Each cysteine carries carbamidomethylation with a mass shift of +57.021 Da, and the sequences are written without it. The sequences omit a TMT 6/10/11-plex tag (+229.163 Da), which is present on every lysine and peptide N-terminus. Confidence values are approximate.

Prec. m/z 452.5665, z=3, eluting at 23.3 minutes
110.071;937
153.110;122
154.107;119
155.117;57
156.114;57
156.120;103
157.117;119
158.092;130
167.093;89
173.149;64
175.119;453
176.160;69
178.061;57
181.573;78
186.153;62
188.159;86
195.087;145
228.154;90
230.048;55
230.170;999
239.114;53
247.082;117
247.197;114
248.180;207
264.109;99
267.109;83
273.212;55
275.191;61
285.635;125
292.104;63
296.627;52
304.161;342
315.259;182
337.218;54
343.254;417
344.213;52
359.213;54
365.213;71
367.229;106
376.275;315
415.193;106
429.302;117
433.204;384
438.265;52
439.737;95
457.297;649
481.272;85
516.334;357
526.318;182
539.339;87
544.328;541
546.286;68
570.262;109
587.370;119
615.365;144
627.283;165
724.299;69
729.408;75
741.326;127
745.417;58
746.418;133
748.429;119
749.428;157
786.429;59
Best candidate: LNSANGHEER
Match probability: 99%
Not ruled out: none found
Formula: C52[13C]4H91N18[15N]O20; Calculated monoisotopic mass: 1354.6792 Da; Error: -1.1 ppm; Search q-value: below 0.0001; Source protein: RNA-binding protein 39 (Rbm39, Q8VH51); Residues: 22-31; Organism: Mus musculus; Stretches of unproven order: none
Fragment ions: immonium H = 110.071; y1-17 = 158.092; int. GH-28 = 167.093; y1 = 175.119; int. GH = 195.087; whole tag = 230.170; int. HE-28 = 239.114; int. HE = 267.109; y4^2+ = 285.635; y2 = 304.161; a1 = 315.259; b1 = 343.254; y3-18 = 415.193; a2 = 429.302; y3 = 433.204; b2 = 457.297; a3 = 516.334; b3-18 = 526.318; b3 = 544.328; y4 = 570.262; a4 = 587.370; b4 = 615.365; y5 = 627.283; y6-17 = 724.299; b5 = 729.408; y6 = 741.326; b6 = 786.429

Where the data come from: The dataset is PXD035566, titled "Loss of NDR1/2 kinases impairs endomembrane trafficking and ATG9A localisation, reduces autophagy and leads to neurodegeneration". The material is from Mus musculus. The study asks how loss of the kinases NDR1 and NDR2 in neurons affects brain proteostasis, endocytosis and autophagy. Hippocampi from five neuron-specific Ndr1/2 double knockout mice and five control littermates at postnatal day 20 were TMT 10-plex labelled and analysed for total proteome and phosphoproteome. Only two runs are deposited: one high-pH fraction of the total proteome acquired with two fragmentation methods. Sample conditions: strain: C57BL/6J background; material: hippocampus; time: postnatal day 20; extract: total proteome (phospho-enrichment flow-through), high-pH reversed-phase fraction; tmt mix: 5 control and 5 Ndr1/2 double knockout hippocampi; fraction: high-pH fraction 4. The enzyme used for digestion was trypsin. These are HCD spectra acquired on Orbitrap Eclipse.